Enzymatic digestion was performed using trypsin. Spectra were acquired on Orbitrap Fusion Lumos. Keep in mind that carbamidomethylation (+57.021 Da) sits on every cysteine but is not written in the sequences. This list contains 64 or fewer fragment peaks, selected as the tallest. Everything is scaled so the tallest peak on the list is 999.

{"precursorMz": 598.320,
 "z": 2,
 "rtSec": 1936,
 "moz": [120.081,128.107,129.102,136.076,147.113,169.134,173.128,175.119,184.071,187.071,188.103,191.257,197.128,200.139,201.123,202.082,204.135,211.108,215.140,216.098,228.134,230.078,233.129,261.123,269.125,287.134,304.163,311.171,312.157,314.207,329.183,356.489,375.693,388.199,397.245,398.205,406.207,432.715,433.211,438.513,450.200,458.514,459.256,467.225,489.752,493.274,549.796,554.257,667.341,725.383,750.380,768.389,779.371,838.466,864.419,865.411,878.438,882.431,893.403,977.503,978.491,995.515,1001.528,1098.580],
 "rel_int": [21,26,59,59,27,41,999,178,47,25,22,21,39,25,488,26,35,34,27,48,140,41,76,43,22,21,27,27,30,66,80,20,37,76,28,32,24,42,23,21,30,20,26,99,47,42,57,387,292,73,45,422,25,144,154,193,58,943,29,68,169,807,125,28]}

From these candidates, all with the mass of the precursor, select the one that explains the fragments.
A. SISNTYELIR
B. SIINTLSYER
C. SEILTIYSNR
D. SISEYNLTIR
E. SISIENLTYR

B fits best.

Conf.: very strong, 99%
Fragment assignments:
173.128  a2+
882.431  y7+
995.515  y8+
201.123  b2+
768.389  y6+
554.257  y4+
667.341  y5+
865.411  y7-NH3+
175.119  y1+
978.491  y8-NH3+
864.419  y7-H2O+
228.134  internal-IN
467.225  y3+
329.183  internal-INT
977.503  y8-H2O+
314.207  b3+
136.076  Y immonium
216.098  internal-NT
489.752  y8-NH3++
750.380  y6-H2O+
432.715  y7-H2O++
197.128  internal-TL-H2O
375.693  y6-H2O++
450.200  y3-NH3+
311.171  internal-INT-H2O
304.163  y2+
215.140  internal-TL
200.139  internal-IN-CO
433.211  y7-NH3++
188.103  internal-NT-CO
287.134  y2-NH3+